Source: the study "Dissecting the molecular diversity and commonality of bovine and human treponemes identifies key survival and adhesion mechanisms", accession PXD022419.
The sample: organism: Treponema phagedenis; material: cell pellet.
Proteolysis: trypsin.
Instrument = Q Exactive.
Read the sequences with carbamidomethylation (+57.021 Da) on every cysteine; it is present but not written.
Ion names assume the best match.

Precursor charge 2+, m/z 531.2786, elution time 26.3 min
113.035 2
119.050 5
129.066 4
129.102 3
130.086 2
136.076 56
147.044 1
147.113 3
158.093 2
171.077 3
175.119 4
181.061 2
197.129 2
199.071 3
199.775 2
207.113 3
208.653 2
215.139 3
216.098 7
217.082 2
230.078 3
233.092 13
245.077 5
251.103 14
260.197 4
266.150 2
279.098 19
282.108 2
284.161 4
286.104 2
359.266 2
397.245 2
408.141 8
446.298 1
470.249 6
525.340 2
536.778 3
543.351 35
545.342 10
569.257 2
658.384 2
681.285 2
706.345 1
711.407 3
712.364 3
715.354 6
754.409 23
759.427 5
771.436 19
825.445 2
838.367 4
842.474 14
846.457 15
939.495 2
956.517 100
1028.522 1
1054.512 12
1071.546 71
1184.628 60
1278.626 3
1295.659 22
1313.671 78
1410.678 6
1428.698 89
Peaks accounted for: 147.11 (y1 +K), 260.20 (y2 +L), 359.27 (y3 +V), 446.30 (y4 +S), 543.35 (y5 +P), 658.38 (y6 +D), 759.43 (y7 +T), 846.46 (y8 +S), 216.10 (b2 +TN), 129.10 (y1-18), 130.09 (y1-17), 525.34 (y5-18), 199.07 (b2-17), 286.10 (b3-17)
Match: TNSTDPSVLK
Conf.: highly likely, 90%
Mods: none
Formula: C44H76N12O18
Monoisotopic mass: 1060.5401 Da
Precursor mass error: +2.4 ppm
Matched intensity: 11%
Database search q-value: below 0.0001
Order taken from the database: T1-N2